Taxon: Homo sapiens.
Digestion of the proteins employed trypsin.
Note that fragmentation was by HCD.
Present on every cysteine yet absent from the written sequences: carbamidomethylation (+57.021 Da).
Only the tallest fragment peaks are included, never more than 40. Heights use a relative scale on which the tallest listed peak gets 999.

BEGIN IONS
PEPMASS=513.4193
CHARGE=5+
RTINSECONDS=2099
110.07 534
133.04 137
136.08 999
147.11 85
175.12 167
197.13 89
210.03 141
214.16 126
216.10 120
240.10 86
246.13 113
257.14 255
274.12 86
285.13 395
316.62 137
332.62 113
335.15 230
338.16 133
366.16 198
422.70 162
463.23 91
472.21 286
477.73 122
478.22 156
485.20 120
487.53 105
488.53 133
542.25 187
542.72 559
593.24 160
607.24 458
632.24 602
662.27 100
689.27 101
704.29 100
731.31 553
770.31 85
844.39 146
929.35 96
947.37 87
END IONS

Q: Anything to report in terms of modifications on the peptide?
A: Negative.

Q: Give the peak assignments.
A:
175.12 → y1 +R
335.15 → y2 +C
472.21 → y3 +H
632.24 → y4 +C
316.62 → y4^2
731.31 → y5 +V
366.16 → y5^2
844.39 → y6 +I
422.70 → y6^2
285.13 → b2 +HF
704.29 → b6
485.20 → b8^2 +HQ
542.72 → b9^2 +D
607.24 → b10^2 +E
478.22 → y7-NH3^2
542.25 → y8-NH3^2
338.16 → b3-H2O
257.14 → a2
216.10 → SQ internal
110.07 → imm. H
133.04 → imm. C(cam)
136.08 → imm. Y

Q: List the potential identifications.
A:
  HFATSCHQDEYSQQIVCHCR | 99%